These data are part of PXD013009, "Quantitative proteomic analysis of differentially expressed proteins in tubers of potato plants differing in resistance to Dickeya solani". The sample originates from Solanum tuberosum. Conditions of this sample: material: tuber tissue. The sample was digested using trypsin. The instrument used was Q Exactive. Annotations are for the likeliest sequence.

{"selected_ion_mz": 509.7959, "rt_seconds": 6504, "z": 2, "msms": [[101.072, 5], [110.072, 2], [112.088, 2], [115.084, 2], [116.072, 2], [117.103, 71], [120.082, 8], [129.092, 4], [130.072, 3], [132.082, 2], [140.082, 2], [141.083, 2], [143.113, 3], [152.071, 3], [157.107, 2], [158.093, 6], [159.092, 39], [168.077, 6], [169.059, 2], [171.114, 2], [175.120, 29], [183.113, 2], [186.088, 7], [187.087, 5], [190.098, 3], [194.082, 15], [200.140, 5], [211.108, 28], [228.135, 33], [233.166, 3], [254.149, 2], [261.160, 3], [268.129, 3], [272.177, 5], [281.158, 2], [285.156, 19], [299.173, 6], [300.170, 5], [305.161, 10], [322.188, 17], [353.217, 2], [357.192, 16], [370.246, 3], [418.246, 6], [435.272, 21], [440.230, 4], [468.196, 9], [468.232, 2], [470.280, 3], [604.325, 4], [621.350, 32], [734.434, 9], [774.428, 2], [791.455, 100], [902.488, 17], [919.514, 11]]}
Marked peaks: imm(Q) (101.072), imm(R-NH3) (112.088), imm(F) (120.082), y1-NH3 (158.093), imm(W) (159.092), int(GL) (171.114), y1 (175.120), int(QG) (186.088), a2 (200.140), b2-NH3 (211.108), b2 (228.135), int(LF-CO) (233.166), int(LF) (261.160), b3-NH3 (268.129), int(LW-CO) (272.177), b3 (285.156), int(QGL) (299.173), int(LW) (300.170), y2-NH3 (305.161), y2 (322.188), int(GLW) (357.192), y3-NH3 (418.246), y3 (435.272), int(GLWL) (470.280), y4-NH3 (604.325), y4 (621.350), y5 (734.434), y6-NH3 (774.428), y6 (791.455), y7-NH3 (902.488), y7 (919.514)
Top candidate: VQGLWLFR - 99%
Modified residues: none
Precursor mass error: +1.2 ppm
Explained intensity: 75%
Cleavages seen: 7 of 7
Residues the ladder does not order: none